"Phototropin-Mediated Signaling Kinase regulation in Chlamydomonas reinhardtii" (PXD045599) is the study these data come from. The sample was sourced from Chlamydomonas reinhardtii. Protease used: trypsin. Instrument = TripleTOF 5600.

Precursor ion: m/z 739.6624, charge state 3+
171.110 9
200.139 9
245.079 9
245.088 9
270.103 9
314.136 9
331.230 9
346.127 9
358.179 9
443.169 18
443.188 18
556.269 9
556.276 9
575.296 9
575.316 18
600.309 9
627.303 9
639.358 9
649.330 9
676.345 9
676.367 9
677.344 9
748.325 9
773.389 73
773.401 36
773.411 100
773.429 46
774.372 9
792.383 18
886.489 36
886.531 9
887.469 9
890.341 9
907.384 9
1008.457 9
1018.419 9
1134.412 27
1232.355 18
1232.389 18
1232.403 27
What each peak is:
331.230: y(3)
575.296: y(5)
676.345: y(6)
773.401: y(7)
886.489: y(8)
1232.389: b(10)
200.139: y(2)-18
792.383: y(15)-98^2
890.341: b(8)-98
1134.412: b(10)-98
Matches:
1. [Gln->pyro-Glu]-QTS[Phospho]RAS[Phospho]VDDEVLPTDEIAK (weak)
2. [Gln->pyro-Glu]-QT[Phospho]SRAS[Phospho]VDDEVLPTDEIAK (very weak)
3. [Gln->pyro-Glu]-QT[Phospho]S[Phospho]RASVDDEVLPTDEIAK (very weak)
Species: Chlamydomonas reinhardtii